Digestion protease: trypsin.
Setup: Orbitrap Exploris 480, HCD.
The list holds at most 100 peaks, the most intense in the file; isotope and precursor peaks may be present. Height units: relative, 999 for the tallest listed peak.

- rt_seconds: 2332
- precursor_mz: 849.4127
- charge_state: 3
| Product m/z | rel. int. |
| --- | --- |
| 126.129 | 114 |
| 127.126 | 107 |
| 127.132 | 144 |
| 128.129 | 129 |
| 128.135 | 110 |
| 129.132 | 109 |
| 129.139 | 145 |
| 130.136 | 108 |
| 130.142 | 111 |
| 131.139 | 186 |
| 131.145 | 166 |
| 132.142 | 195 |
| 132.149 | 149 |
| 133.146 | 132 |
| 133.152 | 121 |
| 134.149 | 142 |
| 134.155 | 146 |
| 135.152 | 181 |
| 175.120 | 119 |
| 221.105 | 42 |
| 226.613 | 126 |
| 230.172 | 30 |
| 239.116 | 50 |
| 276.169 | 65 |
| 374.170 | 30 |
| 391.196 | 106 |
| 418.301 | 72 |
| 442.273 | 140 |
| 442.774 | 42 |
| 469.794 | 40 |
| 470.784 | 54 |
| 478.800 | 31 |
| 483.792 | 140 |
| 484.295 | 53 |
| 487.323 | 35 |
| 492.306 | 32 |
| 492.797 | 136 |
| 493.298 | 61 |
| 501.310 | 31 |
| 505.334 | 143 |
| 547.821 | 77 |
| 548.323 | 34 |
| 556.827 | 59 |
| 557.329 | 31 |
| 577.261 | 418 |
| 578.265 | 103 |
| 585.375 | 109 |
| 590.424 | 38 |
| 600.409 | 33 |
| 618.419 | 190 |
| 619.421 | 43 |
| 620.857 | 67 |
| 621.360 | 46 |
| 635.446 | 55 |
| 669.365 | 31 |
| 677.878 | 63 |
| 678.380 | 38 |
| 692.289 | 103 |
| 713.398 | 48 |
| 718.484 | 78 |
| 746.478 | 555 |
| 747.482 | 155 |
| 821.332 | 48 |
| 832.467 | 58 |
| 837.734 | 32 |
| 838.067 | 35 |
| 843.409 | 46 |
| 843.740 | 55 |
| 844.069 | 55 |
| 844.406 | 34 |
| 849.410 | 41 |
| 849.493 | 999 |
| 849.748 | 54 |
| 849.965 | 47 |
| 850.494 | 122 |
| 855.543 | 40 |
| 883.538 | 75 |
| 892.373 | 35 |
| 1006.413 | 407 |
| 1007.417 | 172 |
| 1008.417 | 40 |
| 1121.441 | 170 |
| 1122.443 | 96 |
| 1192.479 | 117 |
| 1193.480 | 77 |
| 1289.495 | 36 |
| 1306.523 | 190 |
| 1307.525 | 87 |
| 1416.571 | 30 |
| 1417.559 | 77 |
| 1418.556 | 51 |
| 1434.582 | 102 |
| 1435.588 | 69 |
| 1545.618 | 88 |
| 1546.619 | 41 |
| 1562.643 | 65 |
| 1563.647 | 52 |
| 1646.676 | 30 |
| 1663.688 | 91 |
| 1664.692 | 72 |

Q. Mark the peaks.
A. 126.129 reporter, 127.126 reporter, 127.132 reporter, 128.129 reporter, 128.135 reporter, 129.132 reporter, 129.139 reporter, 130.136 reporter, 130.142 reporter, 131.139 reporter, 131.145 reporter, 132.142 reporter, 132.149 reporter, 133.146 reporter, 133.152 reporter, 134.149 reporter, 134.155 reporter, 135.152 reporter, 175.120 y1, 221.105 internal HT-18, 239.116 internal HT, 374.170 y3-17, 391.196 y3, 418.301 b1, 442.273 b5^2, 442.774 b5^2 iso1, 483.792 b6-18^2, 484.295 b6-18^2 iso1, 487.323 b2-18, 492.797 b6^2, 493.298 b6^2 iso1, 505.334 b2, 547.821 b7-18^2, 548.323 b7-18^2 iso1, 556.827 b7^2, 557.329 b7^2 iso1, 577.261 y5, 578.265 y5 iso1, 590.424 a3, 600.409 b3-18, 618.419 b3, 619.421 b3 iso1, 620.857 b8^2, 621.360 b8^2 iso1, 669.365 b9-17^2, 677.878 b9^2, 678.380 b9^2 iso1, 692.289 y6, 713.398 b10^2, 718.484 a4, 746.478 b4, 747.482 b4 iso1, 821.332 y7, 843.409 parent-18^3, 843.740 parent-18^3 iso1, 844.069 parent-18^3 iso2, 844.406 parent-18^3 iso3, 849.410 parent^3, 849.748 parent^3 iso1, 855.543 a5, 883.538 b5, 892.373 y16-17^2, 1006.413 y9, 1007.417 y9 iso1, 1008.417 y9 iso2, 1121.441 y10, 1122.443 y10 iso1, 1192.479 y11, 1193.480 y11 iso1, 1289.495 y12-17, 1306.523 y12, 1307.525 y12 iso1, 1416.571 y13-18, 1417.559 y13-17, 1418.556 y13-17 iso1, 1434.582 y13, 1435.588 y13 iso1, 1545.618 y14-17, 1546.619 y14-17 iso1, 1562.643 y14, 1563.647 y14 iso1, 1646.676 y15-17, 1663.688 y15, 1664.692 y15 iso1

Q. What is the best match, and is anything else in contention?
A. {"[TMTpro]-LSLQHTQQNADGQEDGESER": "near certain"}

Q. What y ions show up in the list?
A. y1, y3, y5, y6, y7, y9, y10, y11, y12, y13, y14 and y15.

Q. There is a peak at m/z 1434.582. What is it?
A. The signal at m/z 1434.582 is annotated y13: the last 13 residues (QNADGQEDGESER), charge 1+.